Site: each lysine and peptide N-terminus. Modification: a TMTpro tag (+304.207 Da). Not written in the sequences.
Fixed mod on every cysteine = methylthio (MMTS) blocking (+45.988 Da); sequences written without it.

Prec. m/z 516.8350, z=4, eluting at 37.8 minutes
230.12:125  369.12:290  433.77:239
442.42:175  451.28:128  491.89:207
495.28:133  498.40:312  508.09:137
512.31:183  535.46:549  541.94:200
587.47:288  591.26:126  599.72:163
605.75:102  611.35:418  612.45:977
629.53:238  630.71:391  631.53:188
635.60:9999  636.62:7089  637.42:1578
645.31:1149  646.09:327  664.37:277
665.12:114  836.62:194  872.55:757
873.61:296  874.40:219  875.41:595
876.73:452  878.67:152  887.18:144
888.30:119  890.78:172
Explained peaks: 433.77 (b2(2+)), 491.89 (y3(2+)), 498.40 (b3(2+)), 535.46 (y4(2+)), 664.37 (y6(2+))
Possible sequences:
#1 KEESVKK | 0.90
Modifications: only the fixed ones
Chemical formula: C68[13C]28H166N14[15N]8O25
Calculated mass: 2063.3097 Da
Intensity explained: 5%
Bonds covered: 4 of 6
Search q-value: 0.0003
Observed mass: 2063.311 Da
Order taken from the database: V5-K7

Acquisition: The sample comes from Homo sapiens. Sample details: strain: neuroblastoma cell line expressing inducible ALK-BirA*; material: cells; extract: streptavidin pull-down of biotinylated proteins. The proteins had been digested by trypsin. The measurements used Orbitrap Fusion Lumos as the mass spectrometer and CID for fragmentation. Fragment masses are of low resolution, good to about 0.5 m/z.